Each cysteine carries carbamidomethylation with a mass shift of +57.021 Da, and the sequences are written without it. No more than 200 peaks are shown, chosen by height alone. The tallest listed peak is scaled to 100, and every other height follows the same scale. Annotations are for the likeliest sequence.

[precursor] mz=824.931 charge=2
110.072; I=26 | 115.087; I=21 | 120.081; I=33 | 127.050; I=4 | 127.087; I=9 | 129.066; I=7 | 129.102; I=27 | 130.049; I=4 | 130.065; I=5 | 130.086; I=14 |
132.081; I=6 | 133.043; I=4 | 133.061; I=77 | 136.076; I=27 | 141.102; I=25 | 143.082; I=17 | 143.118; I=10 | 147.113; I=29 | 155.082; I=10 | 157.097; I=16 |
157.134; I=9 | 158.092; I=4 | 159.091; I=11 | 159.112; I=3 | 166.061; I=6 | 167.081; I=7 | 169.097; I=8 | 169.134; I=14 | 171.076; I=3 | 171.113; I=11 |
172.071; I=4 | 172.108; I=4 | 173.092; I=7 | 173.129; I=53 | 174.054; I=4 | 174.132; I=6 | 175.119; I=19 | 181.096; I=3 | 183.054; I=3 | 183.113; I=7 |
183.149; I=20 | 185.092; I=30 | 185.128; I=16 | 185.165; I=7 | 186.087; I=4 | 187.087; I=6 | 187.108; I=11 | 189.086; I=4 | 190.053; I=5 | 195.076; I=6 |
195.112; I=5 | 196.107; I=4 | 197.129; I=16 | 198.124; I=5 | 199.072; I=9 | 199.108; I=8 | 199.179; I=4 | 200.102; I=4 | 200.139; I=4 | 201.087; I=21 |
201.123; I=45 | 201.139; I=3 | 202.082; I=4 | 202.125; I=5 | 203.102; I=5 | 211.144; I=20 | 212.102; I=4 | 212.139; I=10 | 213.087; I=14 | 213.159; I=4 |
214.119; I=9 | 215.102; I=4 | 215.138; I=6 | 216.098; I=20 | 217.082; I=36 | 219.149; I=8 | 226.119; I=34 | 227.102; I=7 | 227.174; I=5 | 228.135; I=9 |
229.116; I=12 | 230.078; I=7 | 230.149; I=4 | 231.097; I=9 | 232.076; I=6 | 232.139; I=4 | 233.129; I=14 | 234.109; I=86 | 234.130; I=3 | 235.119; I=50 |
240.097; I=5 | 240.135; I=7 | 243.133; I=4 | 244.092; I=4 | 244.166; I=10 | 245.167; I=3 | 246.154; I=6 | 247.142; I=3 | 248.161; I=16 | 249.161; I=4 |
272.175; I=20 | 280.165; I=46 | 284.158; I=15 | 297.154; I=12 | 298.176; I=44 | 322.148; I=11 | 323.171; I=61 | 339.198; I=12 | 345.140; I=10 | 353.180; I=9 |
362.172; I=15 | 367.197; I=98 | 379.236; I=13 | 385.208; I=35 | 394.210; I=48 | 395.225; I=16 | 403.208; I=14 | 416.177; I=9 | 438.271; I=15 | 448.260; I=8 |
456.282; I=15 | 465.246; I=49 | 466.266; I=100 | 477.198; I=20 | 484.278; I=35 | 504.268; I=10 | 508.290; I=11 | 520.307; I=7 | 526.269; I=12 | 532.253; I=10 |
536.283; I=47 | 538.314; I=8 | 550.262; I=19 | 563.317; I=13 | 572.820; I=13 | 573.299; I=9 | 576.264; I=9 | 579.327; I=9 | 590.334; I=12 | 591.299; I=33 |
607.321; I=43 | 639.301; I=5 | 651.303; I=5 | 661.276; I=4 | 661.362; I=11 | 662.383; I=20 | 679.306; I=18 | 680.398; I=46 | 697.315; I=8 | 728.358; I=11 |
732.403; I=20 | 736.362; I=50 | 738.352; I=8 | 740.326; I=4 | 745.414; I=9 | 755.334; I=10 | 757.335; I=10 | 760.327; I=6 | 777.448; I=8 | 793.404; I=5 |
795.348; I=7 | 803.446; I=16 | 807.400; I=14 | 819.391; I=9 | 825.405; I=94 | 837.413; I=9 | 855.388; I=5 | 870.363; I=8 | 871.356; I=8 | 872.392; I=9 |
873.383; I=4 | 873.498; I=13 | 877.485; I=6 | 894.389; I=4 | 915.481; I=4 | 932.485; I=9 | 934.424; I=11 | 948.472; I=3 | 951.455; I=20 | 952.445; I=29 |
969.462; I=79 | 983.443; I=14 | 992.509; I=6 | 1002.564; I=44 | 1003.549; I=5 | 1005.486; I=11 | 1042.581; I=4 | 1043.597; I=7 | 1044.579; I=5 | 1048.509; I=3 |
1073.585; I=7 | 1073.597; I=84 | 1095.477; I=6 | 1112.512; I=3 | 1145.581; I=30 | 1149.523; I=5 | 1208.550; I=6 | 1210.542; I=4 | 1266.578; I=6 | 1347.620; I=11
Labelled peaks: 133.061: y1 | 234.109: y2 | 576.264: y6 | 969.462: y10 | 185.092: b2 | 298.176: b3 | 385.208: b4 | 484.278: b5 | 680.398: b7 | 777.448: b8 | 1002.564: b10 | 1073.597: b11 | 216.098: y2-H2O | 217.082: y2-NH3 | 345.140: y3-H2O | 416.177: y4-H2O | 855.388: y9-NH3 | 951.455: y10-H2O | 952.445: y10-NH3 | 167.081: b2-H2O | 280.165: b3-H2O | 367.197: b4-H2O | 466.266: b5-H2O | 563.317: b6-H2O | 662.383: b7-H2O | 157.097: a2 | 456.282: a5 | 214.119: int AAA | 284.158: int SVP | 297.154: int PQA | 323.171: int PPQ | 394.210: int PPQA | 465.246: int PPQAA | 536.283: int PPQAAA | 590.334: int PVPPQA
Proposed peptide: SPLSVPVPPQAAAAETN
Confidence: 0.99
Other possibilities: none close
Monoisotopic mass: 1647.8468 Da; Bond coverage: 10 of 16; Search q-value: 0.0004; Species: Spodoptera frugiperda; Order taken from the database: S1-P2, P6-V7, P9-Q10, A12-E15

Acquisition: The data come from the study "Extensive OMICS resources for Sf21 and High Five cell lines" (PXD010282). Organisms in this study: Spodoptera frugiperda and Trichoplusia ni. Enzyme used for proteolysis: trypsin. Fragments with a clear isotope pattern were recalculated as singly charged ions.